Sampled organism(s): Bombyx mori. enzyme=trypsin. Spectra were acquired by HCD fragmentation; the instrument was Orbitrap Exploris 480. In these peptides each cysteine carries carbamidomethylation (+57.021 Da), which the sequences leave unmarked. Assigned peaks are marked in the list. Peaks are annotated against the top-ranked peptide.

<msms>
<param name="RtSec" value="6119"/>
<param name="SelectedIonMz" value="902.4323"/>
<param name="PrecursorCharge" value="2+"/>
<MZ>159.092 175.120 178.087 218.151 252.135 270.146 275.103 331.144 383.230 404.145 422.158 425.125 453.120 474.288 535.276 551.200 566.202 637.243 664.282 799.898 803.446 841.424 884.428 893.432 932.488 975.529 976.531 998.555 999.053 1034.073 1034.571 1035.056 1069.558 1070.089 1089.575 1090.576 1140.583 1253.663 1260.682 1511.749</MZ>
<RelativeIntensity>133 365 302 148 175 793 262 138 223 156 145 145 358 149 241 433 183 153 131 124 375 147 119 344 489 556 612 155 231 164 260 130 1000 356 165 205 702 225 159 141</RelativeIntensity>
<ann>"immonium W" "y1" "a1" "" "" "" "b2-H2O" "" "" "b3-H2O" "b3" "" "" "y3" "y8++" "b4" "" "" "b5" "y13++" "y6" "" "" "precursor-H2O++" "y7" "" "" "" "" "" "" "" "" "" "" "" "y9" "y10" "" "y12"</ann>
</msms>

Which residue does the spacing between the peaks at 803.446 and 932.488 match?
Observed 129.042, residue mass 129.043, matched to glutamate (E).

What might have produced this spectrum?
(ac)-YSEELAHESLEWIR
Match probability: 90%